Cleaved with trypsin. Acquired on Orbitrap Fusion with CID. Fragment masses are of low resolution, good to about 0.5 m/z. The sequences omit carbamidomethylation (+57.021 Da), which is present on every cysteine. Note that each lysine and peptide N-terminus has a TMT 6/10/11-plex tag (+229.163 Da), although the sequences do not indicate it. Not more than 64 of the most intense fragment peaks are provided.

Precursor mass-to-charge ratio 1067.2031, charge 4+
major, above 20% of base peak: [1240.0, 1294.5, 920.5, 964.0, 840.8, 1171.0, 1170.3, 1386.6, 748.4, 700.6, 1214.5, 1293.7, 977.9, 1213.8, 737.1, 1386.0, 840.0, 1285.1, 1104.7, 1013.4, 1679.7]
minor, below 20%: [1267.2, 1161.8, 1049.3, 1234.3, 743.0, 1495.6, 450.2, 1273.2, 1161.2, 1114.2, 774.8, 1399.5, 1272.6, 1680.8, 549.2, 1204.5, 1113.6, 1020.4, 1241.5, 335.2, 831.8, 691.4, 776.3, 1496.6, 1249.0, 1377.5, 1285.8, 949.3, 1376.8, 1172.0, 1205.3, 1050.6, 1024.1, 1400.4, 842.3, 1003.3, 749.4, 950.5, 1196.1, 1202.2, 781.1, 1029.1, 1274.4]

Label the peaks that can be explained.
335.2: y2 | 450.2: y3 | 549.2: y4 | 776.3: y6 | 1495.6: y12 | 748.4: y12++ | 1679.7: y14 | 920.5: y15++ | 964.0: y16++ | 1020.4: y17++ | 1213.8: y21++ | 1293.7: y22++ | 1249.0: y33+++ | 781.1: b4 | 949.3: b6 | 1399.5: b10 | 700.6: b10++ | 977.9: b15++ | 1013.4: b16++ | 1114.2: b18++ | 1171.0: b19++ | 1214.5: b20++ | 1294.5: b21++ | 840.8: b13++ or y14++ | 1386.0: y24++ or b23++ | 1400.4: b10 13C

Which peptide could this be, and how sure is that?
EYVCPAPHSEPPSCNANSISCPSPCTCSNNIVDCR
Assignment confidence: very high

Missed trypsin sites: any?
No missed sites.

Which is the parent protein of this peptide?
Slit homolog 3 protein (SLIT3, O75094), residues 260 to 294.